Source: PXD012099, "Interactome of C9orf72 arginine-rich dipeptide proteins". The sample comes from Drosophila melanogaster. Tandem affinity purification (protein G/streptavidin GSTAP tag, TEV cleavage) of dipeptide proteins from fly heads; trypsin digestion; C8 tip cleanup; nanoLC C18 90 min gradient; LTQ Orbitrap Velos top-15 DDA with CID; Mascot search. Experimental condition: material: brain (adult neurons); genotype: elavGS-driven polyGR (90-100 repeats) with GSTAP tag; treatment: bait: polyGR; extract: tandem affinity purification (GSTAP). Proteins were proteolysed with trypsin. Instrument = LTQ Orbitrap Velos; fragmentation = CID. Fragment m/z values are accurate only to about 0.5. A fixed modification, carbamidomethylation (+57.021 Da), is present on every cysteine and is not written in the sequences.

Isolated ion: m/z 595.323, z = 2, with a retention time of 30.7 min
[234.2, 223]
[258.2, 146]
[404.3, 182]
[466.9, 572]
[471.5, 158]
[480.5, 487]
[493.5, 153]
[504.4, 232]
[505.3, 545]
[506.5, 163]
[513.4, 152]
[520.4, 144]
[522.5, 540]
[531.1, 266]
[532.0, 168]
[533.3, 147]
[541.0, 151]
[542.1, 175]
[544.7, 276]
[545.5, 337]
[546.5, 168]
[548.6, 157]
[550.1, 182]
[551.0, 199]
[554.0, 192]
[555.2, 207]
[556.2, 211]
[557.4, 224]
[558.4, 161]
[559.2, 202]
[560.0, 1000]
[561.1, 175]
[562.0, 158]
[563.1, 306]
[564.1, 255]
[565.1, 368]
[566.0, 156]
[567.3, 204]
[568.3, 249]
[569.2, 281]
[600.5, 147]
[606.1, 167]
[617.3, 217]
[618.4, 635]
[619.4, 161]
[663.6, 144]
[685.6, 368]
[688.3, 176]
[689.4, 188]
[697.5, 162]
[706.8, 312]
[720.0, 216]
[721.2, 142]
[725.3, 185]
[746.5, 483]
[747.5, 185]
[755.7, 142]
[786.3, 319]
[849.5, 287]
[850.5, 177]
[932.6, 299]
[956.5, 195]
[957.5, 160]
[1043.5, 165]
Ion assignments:
  234.2 y2
  404.3 y4
  505.3 y5
  618.4 y6
  746.5 y7
  932.6 y9
  466.9 y9^2
  560.0 y11^2
  258.2 b3
  956.5 b10
  1043.5 b11
  522.5 b11^2 or y10-H2O^2
  506.5 y5 13C
  619.4 y6 13C
  747.5 y7 13C
Possible identities:
- AGEGEKLTGLSK (confident, 99%)
Formula: C50H88N14O19 | Intensity explained: 35% | Cleavages seen: 8 of 11 | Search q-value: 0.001 | Taxon: Drosophila melanogaster | Measured neutral mass: 1188.631 Da